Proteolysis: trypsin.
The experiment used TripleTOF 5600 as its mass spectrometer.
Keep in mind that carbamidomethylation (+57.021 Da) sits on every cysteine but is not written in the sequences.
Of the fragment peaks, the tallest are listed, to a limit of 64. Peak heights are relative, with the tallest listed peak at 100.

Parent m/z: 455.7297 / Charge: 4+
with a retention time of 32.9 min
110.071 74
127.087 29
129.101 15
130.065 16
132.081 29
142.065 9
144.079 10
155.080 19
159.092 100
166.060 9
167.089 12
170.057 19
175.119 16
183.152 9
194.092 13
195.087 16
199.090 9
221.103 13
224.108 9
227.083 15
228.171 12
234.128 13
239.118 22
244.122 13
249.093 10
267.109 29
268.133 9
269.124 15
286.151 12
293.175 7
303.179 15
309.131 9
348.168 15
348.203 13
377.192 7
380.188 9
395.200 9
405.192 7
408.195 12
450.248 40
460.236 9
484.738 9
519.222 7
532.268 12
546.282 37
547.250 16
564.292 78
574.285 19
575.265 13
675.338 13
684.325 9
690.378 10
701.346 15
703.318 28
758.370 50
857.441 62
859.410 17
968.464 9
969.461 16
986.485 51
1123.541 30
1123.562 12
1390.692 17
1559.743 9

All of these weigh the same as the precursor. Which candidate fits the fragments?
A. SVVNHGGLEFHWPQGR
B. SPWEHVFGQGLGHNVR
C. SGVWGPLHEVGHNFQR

(C)
Matches (b and y ions) = 1 for A, 2 for B and 10 for C.

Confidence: high
Fragment annotation:
159.09,Imm-W
564.29,y4
110.07,Imm-H
857.44,y7
986.49,y8
758.37,y6
450.25,y3
546.28,y4-H2O
1123.54,y9
267.11,internal-HE
127.09,internal-GP-CO
155.08,internal-GP
1390.69,y12
969.46,y8-NH3
195.09,internal-GH
175.12,y1
701.35,y5
303.18,y2
348.20,internal-PLH
286.15,y2-NH3
968.46,y8-H2O
684.33,y5-NH3
309.13,internal-GHN
484.74,y8-H2O(2+)
1559.74,y13-NH3